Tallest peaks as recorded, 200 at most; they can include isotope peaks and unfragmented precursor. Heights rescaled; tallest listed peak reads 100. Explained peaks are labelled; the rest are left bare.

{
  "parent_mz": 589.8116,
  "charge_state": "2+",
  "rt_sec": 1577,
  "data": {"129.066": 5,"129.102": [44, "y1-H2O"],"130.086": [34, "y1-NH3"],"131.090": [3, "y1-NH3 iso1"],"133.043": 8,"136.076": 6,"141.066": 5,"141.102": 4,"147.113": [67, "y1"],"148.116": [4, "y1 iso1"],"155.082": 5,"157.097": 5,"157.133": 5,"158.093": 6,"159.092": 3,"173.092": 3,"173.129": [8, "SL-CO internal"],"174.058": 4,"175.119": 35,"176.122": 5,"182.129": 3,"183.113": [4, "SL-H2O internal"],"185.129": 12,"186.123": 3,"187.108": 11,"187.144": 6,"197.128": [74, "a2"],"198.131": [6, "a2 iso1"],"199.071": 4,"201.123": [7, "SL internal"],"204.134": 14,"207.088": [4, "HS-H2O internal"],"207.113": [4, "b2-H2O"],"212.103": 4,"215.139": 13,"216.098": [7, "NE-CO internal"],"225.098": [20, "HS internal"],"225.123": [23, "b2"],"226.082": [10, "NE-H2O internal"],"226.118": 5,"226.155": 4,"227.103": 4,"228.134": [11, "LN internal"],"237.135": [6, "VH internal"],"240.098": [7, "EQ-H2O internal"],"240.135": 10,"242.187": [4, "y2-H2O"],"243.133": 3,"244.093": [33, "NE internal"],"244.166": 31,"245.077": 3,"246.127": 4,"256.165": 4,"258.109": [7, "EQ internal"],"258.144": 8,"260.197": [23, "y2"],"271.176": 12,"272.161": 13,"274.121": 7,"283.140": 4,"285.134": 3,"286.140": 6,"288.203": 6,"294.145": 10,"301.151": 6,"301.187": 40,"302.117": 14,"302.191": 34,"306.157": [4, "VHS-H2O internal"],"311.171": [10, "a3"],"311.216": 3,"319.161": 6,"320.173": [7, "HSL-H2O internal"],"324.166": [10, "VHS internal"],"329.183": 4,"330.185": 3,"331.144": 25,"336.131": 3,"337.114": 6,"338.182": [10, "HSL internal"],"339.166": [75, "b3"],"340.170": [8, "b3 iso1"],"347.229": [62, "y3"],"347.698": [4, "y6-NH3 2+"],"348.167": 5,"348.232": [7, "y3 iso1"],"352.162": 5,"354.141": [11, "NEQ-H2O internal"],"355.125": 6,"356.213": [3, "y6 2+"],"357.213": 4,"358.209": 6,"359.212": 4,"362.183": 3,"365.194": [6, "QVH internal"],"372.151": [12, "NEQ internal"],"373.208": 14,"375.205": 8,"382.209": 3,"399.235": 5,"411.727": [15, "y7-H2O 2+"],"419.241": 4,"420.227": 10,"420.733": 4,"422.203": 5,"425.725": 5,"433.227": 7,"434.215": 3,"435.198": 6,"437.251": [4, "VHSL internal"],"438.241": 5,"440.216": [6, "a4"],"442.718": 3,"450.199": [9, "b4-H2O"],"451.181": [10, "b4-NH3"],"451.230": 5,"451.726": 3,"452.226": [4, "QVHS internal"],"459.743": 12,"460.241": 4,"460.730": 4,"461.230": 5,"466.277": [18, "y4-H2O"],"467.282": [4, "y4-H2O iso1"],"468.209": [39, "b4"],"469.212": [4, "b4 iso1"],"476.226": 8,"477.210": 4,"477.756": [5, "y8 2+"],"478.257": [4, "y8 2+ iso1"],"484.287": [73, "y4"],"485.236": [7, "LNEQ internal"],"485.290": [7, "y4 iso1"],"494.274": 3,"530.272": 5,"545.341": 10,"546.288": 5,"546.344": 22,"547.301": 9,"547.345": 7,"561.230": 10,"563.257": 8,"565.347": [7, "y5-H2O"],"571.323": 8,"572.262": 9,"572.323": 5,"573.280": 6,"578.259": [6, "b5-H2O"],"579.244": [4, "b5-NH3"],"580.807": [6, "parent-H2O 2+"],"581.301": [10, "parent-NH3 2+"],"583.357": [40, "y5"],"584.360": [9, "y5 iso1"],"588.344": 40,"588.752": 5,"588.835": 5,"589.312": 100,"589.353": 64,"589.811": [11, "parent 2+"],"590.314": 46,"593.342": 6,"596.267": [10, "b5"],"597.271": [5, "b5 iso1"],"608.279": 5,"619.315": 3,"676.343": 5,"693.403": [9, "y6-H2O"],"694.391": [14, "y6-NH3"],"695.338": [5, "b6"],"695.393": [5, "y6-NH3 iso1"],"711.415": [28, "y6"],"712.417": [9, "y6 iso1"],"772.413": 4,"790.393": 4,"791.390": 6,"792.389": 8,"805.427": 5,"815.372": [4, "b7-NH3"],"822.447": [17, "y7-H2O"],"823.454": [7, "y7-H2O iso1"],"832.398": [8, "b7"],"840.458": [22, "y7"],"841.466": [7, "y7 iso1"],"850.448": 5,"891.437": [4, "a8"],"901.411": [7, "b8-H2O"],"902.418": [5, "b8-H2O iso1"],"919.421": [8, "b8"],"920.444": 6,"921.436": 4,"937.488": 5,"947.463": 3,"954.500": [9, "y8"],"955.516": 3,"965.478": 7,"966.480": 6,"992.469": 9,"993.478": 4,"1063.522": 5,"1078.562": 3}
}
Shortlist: {"(-17.03)-QLNEQVHSLK": "confident, 99%"}
PTMs: cyclisation to pyroglutamate on the N-terminus; Molecular formula: C51H83N15O17; Explained intensity: 51%; Organism: Homo sapiens; Observed mass: 1177.609 Da

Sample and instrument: Source species: Homo sapiens. Conditions of this sample: clinical group: histologically normal; time: adult; material: monocytes; extract: basic reversed-phase peptide fractionation; method: basic reversed-phase fractionation, LTQ Orbitrap Elite; fraction: 20. The fragments were produced by HCD.